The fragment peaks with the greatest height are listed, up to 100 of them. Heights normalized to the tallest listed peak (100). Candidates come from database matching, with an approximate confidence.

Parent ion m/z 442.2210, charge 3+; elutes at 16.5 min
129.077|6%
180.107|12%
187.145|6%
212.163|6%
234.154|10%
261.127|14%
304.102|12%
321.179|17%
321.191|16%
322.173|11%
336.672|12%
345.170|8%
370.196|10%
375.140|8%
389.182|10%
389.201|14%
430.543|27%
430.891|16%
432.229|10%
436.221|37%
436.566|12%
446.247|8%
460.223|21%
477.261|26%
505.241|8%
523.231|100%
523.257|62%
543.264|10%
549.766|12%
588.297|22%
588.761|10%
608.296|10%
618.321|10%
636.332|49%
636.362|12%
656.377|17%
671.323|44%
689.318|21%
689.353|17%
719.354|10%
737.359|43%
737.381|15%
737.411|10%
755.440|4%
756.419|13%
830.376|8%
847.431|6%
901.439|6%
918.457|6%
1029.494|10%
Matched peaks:
b2 261.127
y3 321.179
b3 389.182
a4 432.229
p-H2O+++ 436.221
b4 460.223
y5-H2O 505.241
y5 523.231
b5 588.297
y6-H2O 618.321
y6 636.332
b6-H2O 671.323
b6 689.318
y7-H2O 719.354
y7 737.359
y8-H2O 847.431
y9-H2O 918.457
ID: IM[Oxidation]QAQTLSDSSK
Est. probability: 99%
Mods: oxidation on M2
Elemental formula: C53H93N15O22S
Theoretical neutral mass: 1323.6340 Da
Error: +5.4 ppm
Matched intensity: 50%
Backbone bonds with an ion: 7 of 11
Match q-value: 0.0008
Precursor neutral mass: 1323.641 Da
Stretches of unproven order: I1-M2, S8-D9, S10-K12

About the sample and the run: Organisms in this study: Arabidopsis thaliana and Zea mays. The study compares the proteomes of ER and Golgi membranes isolated by flotation centrifugation from etiolated maize coleoptiles and young Arabidopsis leaves, focusing on cell wall synthesis enzymes. Maize Golgi membranes were further separated by free-flow electrophoresis into fractions to examine how the proteins are distributed across them. Protease for the digest: trypsin. Source instrument: TripleTOF 5600.